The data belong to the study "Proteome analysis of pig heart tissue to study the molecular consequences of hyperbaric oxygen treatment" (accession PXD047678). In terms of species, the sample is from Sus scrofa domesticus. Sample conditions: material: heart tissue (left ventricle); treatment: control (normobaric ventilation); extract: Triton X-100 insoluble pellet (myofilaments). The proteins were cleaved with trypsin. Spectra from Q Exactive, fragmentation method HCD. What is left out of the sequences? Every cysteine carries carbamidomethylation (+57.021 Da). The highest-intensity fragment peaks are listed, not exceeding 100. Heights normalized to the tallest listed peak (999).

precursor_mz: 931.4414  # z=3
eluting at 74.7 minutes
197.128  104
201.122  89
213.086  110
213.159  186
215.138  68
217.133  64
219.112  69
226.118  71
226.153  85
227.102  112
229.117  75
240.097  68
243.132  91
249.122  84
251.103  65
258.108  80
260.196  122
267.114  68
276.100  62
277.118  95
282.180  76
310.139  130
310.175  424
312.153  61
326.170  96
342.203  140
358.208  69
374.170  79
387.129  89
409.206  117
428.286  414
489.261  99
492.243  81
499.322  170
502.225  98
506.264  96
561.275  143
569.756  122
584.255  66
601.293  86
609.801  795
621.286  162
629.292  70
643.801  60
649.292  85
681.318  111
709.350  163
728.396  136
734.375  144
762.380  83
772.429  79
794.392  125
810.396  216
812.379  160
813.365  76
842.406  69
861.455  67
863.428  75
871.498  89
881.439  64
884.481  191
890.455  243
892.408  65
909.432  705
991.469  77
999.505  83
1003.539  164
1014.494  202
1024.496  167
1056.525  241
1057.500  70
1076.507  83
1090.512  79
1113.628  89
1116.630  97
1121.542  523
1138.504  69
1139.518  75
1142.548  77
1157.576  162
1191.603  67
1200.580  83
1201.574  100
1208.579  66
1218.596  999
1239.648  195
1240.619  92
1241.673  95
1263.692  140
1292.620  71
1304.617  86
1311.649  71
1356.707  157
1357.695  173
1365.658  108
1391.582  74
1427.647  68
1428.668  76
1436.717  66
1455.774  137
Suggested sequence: FSKEEIEQM[+15.9949]FAAFPPDVTGNLDYK (99%)
Explained intensity: 36%; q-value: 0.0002
Assigned peaks:
y(2)+ 310.175
y(6)+ 709.350
y(7)+ 810.396
y(9)+ 1024.496
y(10)+ 1121.542
y(10)++ 561.275
y(11)+ 1218.596
y(11)++ 609.801
y(12)+ 1365.658
b(4)+ 492.243
b(5)+ 621.286
b(6)+ 734.375
b(8)+ 991.469
b(9)+ 1138.504
b(9)++ 569.756
b(12)+ 1427.647
y(11)-H2O+ 1200.580
y(11)-NH3+ 1201.574
y(11)-NH3++ 601.293
int. PPD 310.139
int. PDV 312.153
int. PPDV 409.206
b(9)+ M+1 1139.518